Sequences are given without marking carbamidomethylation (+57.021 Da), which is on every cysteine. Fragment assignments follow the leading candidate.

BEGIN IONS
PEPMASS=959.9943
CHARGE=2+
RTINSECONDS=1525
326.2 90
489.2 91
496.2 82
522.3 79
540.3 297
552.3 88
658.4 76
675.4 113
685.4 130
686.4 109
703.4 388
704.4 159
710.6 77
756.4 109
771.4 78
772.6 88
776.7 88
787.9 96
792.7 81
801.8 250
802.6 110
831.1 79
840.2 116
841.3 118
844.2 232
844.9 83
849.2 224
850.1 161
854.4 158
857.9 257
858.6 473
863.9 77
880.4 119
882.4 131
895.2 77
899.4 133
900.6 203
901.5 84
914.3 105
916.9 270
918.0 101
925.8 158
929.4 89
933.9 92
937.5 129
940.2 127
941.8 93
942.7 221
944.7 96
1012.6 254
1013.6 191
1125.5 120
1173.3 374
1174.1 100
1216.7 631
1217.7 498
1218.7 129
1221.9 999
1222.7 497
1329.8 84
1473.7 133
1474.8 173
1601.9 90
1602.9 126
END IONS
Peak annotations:
  489.2 b4
  675.4 a6
  685.4 b6-H2O
  703.4 b6
  704.4 b6 13C
  772.6 a7
  1216.7 y10
  1217.7 y10 13C
  1329.8 y11
  1473.7 b13
  1601.9 b14
Suggested sequence: YPIDTLPTSKEDLQLW (strong, 90%)
Chemical formula: C89H135N19O28
Mass error: +0.9 ppm
Intensity explained: 21%
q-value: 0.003
Protein's organism: Homo sapiens
Neutral mass: 1917.974 Da

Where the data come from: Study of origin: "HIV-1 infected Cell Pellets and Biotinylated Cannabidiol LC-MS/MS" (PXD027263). In terms of species, the sample is from Homo sapiens. Cell lysates incubated with biotinylated CBD or D-biotin, streptavidin-Sepharose pull-down, TNE50/TNE300 washes; on-bead reduction, alkylation, trypsin digest, ZipTip; nanoLC C18 60 min gradient, Orbitrap Fusion DDA with CID. Sample details: strain: U1 (HIV-1 infected promonocytic cell line); material: cell lysate, PMA-differentiated monocyte-derived macrophages; treatment: biotinylated cannabidiol bait; extract: streptavidin pull-down, high salt wash (TNE300 + 0.1% NP40). The peptides result from digestion with trypsin. Instrument: Orbitrap Fusion; fragmentation: CID. MS2 resolution: low (0.5 m/z tolerance).